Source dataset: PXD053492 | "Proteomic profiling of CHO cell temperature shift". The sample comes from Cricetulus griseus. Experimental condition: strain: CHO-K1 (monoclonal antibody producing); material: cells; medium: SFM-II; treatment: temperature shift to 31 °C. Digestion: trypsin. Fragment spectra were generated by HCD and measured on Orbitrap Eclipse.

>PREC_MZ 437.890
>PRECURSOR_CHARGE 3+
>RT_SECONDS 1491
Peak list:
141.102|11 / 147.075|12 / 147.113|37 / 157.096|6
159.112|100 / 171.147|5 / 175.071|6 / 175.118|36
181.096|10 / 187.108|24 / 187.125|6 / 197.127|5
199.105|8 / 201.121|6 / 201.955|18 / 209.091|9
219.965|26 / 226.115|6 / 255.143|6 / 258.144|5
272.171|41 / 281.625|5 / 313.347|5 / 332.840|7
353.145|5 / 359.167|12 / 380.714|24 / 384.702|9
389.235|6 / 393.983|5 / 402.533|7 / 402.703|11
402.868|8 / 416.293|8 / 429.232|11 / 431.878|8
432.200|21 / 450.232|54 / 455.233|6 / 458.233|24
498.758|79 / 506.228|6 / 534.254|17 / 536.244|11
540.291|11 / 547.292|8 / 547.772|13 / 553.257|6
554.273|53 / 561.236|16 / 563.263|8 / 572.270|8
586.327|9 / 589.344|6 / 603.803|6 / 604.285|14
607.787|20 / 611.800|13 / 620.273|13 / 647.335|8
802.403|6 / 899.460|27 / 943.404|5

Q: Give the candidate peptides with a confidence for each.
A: SVEPPSEKPGER
Confidence in the match: almost certain

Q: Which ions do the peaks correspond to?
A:
a2	159.11
y9²⁺	498.76
y8²⁺	450.23
y10-H2O²⁺	554.27
y1	175.12
y8	899.46
b2	187.11
y4	458.23
y3²⁺	181.10
y5	586.33
y9³⁺	332.84
y11-H2O²⁺	603.80
y7	802.40
int. EK	258.14